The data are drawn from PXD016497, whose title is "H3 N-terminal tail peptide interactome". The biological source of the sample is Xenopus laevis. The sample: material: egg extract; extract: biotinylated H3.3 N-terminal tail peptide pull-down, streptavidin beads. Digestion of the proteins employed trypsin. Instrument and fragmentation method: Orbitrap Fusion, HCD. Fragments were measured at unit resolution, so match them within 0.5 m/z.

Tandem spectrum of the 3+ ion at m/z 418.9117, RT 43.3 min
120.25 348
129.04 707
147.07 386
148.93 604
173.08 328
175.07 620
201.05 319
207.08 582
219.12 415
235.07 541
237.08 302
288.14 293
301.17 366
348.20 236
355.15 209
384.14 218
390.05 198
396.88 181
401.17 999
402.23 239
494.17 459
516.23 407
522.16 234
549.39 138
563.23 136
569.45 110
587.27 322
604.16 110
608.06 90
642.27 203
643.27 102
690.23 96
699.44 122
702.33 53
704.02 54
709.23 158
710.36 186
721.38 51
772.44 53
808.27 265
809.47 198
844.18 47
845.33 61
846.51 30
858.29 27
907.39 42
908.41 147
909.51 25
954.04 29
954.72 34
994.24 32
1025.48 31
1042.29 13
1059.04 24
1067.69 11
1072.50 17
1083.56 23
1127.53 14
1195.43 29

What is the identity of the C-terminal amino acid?
Lysine (K)

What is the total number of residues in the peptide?
Residues: 11.

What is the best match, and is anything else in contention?
#1 LSFVVTNPHIK, probability 0.99

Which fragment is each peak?
129.04 y1-H2O; 494.17 y4; 147.07 y1; 120.25 imm F; 173.08 a2; 201.05 b2; 237.08 y6^3; 808.27 y7; 348.20 b3; 355.15 y6^2; 709.23 y6; 608.06 y5; 907.39 y8; 858.29 b8

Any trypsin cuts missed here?
None were missed.